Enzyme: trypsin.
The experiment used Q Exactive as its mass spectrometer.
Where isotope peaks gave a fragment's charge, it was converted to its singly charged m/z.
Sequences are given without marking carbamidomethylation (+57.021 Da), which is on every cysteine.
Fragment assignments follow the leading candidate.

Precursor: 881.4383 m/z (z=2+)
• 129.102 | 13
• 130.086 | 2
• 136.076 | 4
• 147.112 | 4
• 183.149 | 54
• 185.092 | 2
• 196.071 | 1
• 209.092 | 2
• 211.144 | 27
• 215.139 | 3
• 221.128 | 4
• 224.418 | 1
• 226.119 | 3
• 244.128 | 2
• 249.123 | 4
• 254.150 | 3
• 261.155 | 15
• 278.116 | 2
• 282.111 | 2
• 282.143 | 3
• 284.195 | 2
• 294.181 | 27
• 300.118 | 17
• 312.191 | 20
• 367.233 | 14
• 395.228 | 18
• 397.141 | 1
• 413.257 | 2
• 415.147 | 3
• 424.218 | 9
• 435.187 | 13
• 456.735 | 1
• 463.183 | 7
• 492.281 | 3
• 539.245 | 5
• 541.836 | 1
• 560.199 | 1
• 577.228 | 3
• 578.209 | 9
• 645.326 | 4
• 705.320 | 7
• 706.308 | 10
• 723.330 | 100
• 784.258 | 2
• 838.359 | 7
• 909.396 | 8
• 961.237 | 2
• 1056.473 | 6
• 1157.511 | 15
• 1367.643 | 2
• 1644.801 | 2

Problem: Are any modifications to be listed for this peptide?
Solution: Yes, it carries cyclisation to pyroglutamate on the N-terminus.

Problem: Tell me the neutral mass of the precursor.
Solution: 1760.862 Da, found by subtracting 1.00728 from the m/z and multiplying the difference by 2.

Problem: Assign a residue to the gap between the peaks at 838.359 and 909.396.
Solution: A residue mass of 71.037, that of alanine (A), matches the observed gap of 71.037.

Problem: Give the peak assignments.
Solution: 147.112 -> y1 +K, 261.155 -> y2 +N, 424.218 -> y3 +Y, 539.245 -> y4 +D, 723.330 -> y6 +PS, 838.359 -> y7 +D, 909.396 -> y8 +A, 1056.473 -> y9 +F, 1157.511 -> y10 +T, 1367.643 -> y12 +PL, 282.143 -> b3 +[Gln->pyro-Glu]-QGL, 395.228 -> b4 +L, 492.281 -> b5 +P, 129.102 -> y1-H2O, 130.086 -> y1-NH3, 244.128 -> y2-NH3, 705.320 -> y6-H2O, 706.308 -> y6-NH3, 254.150 -> a3, 367.233 -> a4, 183.149 -> int LP-CO, 185.092 -> int PS, 211.144 -> int LP, 215.139 -> int LT, 221.128 -> int TF-CO, 249.123 -> int TF, 282.111 -> int DPS-H2O, 284.195 -> int GLL, 294.181 -> int PLT-H2O, 300.118 -> int DPS, 312.191 -> int PLT, 415.147 -> int DPSD, 435.187 -> int TFAD, 463.183 -> int PSDY, 577.228 -> int PSDYN, 645.326 -> int PLTFAD, 136.076 -> Y immonium

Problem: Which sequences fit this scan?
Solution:
  [Gln->pyro-Glu]-QGLLPLTFADPSDYNK: high, 99%

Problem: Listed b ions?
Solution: b3, b4 and b5.

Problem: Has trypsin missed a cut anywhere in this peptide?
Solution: Zero.